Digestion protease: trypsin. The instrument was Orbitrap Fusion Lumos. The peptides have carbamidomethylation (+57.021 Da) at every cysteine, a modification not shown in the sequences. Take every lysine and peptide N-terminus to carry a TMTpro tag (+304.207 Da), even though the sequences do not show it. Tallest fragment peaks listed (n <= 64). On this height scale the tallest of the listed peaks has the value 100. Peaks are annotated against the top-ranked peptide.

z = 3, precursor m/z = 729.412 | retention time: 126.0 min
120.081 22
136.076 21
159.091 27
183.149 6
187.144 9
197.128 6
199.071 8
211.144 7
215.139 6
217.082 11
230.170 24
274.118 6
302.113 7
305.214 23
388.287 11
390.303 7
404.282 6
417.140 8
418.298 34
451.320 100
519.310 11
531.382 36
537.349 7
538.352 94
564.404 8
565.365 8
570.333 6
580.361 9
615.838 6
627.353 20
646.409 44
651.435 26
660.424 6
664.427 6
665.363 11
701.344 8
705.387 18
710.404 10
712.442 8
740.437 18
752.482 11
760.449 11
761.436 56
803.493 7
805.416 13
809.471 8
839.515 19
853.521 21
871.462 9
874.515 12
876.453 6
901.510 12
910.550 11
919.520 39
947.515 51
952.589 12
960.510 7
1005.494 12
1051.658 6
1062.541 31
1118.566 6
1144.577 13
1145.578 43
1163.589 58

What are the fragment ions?
m/z 451.320: y1+ +K
m/z 538.352: y2+ +S
m/z 651.435: y3+ +L
m/z 752.482: y4+ +T
m/z 839.515: y5+ +S
m/z 910.550: y6+ +A
m/z 418.298: b1+ +L
m/z 531.382: b2+ +L
m/z 646.409: b3+ +D
m/z 761.436: b4+ +N[Deamidated]
m/z 947.515: b5+ +W
m/z 1062.541: b6+ +D
m/z 1163.589: b7+ +T
m/z 876.453: y13-NH3++
m/z 1145.578: b7-H2O+
m/z 390.303: a1+
m/z 919.520: a5+
m/z 187.144: int. TL-CO
m/z 197.128: int. TL-H2O
m/z 199.071: int. DT-H2O
m/z 215.139: int. TL
m/z 217.082: int. DT
m/z 274.118: int. N[Deamidated]W-CO
m/z 302.113: int. N[Deamidated]W
m/z 417.140: int. DN[Deamidated]W
m/z 159.091: imm. W
m/z 305.214: tag ion

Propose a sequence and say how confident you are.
{"LLDN[Deamidated]WDTLASTLSK": "99%"}

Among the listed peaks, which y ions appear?
y1, y2, y3, y4, y5 and y6.

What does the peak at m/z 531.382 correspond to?
The ion b2+ accounts for m/z 531.382: the first 2 residues (LL), charge 1+.